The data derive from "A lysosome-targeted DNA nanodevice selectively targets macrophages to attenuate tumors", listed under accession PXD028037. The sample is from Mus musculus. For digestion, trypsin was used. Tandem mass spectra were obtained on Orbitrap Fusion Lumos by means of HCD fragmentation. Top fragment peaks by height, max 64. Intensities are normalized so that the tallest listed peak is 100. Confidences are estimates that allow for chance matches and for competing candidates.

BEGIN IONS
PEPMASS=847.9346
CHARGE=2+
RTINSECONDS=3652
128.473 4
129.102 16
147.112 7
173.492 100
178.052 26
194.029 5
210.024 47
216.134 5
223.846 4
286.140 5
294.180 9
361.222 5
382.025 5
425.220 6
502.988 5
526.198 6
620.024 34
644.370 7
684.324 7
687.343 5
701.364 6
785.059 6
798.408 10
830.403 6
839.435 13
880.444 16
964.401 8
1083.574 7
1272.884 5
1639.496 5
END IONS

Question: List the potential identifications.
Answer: VSKNEEKPVQMMFK
Confidence: almost certain

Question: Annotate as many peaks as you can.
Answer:
m/z 147.112: y1
m/z 294.180: y2
m/z 425.220: y3
m/z 684.324: y5
m/z 880.444: y7
m/z 798.408: y13^2
m/z 687.343: b6
m/z 129.102: y1-18
m/z 839.435: precursor-17^2